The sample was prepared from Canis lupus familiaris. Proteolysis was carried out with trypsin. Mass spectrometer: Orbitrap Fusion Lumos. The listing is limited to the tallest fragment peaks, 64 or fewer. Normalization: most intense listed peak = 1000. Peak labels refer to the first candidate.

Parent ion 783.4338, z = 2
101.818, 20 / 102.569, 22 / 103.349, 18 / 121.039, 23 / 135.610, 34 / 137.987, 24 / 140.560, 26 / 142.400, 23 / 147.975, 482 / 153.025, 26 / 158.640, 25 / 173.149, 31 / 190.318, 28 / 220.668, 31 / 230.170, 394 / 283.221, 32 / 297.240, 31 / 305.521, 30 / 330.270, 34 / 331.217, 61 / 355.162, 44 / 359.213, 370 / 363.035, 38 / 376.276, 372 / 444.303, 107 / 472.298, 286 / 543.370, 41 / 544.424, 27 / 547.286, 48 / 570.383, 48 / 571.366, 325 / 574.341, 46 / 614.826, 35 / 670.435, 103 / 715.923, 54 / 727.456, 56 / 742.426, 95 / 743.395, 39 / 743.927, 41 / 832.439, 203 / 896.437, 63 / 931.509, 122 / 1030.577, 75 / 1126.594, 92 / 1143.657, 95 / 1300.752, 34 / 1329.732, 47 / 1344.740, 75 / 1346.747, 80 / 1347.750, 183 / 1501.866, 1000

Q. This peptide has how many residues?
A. A total of 10 residues.

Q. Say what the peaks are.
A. intact tag (230.170), a1 (331.217), b1 (359.213), y1 (376.276), a2 (444.303), b2 (472.298), a3 (543.370), b3 (571.366), y3-64 (574.341), b4 (670.435), b5 (727.456), y6-64 (832.439), y6 (896.437), y7-64 (931.509), y8-64 (1030.577), b9-64 (1126.594), y9-64 (1143.657)

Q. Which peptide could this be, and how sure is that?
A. [TMT6plex]-EIVVGSNM[Oxidation]DK[TMT6plex]
ID confidence: secure
Alternatives: none in contention

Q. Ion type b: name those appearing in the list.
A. b1, b2, b3, b4 and b5.

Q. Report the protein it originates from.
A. cyclin-dependent kinase (CDK11, A0A8C0Q0Y2), residues 458 to 467.

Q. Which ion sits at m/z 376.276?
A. Ion: y1. m/z: 376.276. Corresponds to the last residue (K), charge 1+.

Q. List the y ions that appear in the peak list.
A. y1 and y6.